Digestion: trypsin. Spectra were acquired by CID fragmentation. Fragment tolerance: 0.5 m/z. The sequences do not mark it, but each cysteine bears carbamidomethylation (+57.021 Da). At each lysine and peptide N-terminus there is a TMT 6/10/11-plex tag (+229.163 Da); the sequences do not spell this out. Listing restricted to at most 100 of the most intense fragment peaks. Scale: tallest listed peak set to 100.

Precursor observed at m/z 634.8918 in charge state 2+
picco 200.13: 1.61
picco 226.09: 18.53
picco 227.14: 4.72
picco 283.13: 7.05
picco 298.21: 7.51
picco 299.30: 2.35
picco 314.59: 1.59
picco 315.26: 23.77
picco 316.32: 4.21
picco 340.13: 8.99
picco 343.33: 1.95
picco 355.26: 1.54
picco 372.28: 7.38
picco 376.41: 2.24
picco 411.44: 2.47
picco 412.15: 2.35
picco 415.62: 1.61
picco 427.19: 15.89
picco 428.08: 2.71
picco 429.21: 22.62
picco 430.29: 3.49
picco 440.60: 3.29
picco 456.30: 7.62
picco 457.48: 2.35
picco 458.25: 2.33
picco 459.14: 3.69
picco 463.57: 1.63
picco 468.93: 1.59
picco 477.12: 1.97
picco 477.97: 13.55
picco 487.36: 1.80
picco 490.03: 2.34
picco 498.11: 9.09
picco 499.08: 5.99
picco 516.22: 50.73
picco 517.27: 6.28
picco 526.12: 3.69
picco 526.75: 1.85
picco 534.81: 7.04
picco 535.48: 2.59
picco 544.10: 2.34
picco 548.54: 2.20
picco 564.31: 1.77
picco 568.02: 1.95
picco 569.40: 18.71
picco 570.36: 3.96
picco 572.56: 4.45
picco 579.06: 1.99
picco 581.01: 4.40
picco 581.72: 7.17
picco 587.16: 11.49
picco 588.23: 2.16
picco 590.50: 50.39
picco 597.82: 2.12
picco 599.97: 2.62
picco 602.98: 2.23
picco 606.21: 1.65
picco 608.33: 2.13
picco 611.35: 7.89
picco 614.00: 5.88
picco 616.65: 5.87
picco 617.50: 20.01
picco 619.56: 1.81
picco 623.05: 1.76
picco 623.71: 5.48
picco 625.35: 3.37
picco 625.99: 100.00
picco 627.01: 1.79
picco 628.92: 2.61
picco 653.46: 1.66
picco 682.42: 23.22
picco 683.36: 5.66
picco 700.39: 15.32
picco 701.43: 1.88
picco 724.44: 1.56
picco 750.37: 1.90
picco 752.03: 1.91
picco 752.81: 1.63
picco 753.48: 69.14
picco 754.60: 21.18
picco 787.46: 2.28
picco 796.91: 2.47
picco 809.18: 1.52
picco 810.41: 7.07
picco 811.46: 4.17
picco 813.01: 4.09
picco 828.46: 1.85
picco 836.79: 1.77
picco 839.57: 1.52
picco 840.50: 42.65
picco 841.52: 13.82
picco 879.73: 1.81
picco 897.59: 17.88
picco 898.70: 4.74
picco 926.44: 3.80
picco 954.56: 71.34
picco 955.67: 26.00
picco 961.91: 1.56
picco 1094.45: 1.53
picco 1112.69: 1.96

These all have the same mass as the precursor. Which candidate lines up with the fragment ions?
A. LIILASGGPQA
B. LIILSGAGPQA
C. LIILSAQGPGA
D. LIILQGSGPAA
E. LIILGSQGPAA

Select A (LIILASGGPQA). The number of matched b and y ions is 16 for A, 12 for B, 10 for C, 12 for D and 10 for E.

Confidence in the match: firm
Labelled peaks: 625.99 is prec-H2O++, 954.56 is b8, 753.48 is b5, 516.22 is y6, 840.50 is b6, 955.67 is b8 13C, 315.26 is a1, 682.42 is b4, 429.21 is y5, 754.60 is b5 13C, 569.40 is b3, 897.59 is b7, 700.39 is y8, 841.52 is b6 13C, 587.16 is y7, 498.11 is y6-H2O, 456.30 is b2, 372.28 is y4, 517.27 is y6 13C, 898.70 is b7 13C, 570.36 is b3 13C, 926.44 is y10, 430.29 is y5 13C, 457.48 is b2 13C, 412.15 is y5-NH3, 588.23 is y7 13C, 701.43 is y8 13C